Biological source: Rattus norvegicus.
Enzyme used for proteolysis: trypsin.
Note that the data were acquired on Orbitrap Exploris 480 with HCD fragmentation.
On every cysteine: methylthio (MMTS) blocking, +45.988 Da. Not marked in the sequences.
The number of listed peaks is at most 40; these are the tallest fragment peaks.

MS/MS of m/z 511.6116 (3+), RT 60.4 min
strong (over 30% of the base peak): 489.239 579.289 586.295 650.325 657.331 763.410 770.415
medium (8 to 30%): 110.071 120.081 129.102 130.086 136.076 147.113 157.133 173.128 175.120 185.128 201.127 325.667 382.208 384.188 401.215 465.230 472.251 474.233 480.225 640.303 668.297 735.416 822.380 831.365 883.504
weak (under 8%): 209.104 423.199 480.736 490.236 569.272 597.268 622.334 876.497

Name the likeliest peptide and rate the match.
HADVGVALLANAPER
Match probability: 99%

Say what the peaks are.
y_1 +R at 175.12 | y_3 +PE at 401.22 | y_4 +A at 472.25 | y_5 +N at 586.30 | y_6 +A at 657.33 | y_7 +L at 770.42 | y_8 +L at 883.50 | b_2 +HA at 209.10 | b_4 +DV at 423.20 | b_5 +G at 480.23 | b_6 +V at 579.29 | b_7 +A at 650.33 | b_7++ at 325.67 | b_8 +L at 763.41 | b_8++ at 382.21 | b_9 +L at 876.50 | y_3-NH3 at 384.19 | y_5-NH3 at 569.27 | y_6-NH3 at 640.30 | a_7 at 622.33 | a_8 at 735.42 | int AL-CO at 157.13 | int AL at 185.13 | imm(H) at 110.07

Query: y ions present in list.
y1, y3, y4, y5, y6, y7 and y8.